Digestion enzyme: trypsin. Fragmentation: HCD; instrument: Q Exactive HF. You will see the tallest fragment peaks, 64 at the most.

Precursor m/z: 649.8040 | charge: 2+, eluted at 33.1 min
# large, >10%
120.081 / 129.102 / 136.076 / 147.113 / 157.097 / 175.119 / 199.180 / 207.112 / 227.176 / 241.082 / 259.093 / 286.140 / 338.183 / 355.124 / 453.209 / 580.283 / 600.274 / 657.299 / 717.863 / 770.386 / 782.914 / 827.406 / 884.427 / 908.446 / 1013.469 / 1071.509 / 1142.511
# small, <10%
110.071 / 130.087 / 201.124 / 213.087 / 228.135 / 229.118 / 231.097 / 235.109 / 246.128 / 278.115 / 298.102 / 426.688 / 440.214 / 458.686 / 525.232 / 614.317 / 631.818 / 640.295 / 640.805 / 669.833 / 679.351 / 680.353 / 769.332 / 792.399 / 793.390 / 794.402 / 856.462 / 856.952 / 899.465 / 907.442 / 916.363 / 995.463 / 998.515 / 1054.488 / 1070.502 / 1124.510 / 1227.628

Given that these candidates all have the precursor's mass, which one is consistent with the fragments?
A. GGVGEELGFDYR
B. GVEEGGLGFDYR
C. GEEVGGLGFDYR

GVEEGGLGFDYR, listed as B. How many b and y ions match? 7 for A, 12 for B and 9 for C.

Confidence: secure
Peaks accounted for: 175.119 (y1), 338.183 (y2), 453.209 (y3), 600.274 (y4), 657.299 (y5), 770.386 (y6), 827.406 (y7), 884.427 (y8), 1013.469 (y9), 1142.511 (y10), 157.097 (b2), 286.140 (b3), 995.463 (y9-H2O), 129.102 (a2), 640.805 (prec-H2O²⁺), 201.124 (int. VE-CO), 228.135 (int. GGL), 229.118 (int. VE), 231.097 (int. EE-CO), 241.082 (int. EE-H2O), 259.093 (int. EE), 120.081 (imm. F), 136.076 (imm. Y)
Looks chimeric with: LLYNNVSNFGR, charge 2, m/z 648.84; its peaks: 227.176 (b2), 580.283 (y5), 679.351 (y6), 793.390 (y7), 907.442 (y8), 1070.502 (y9)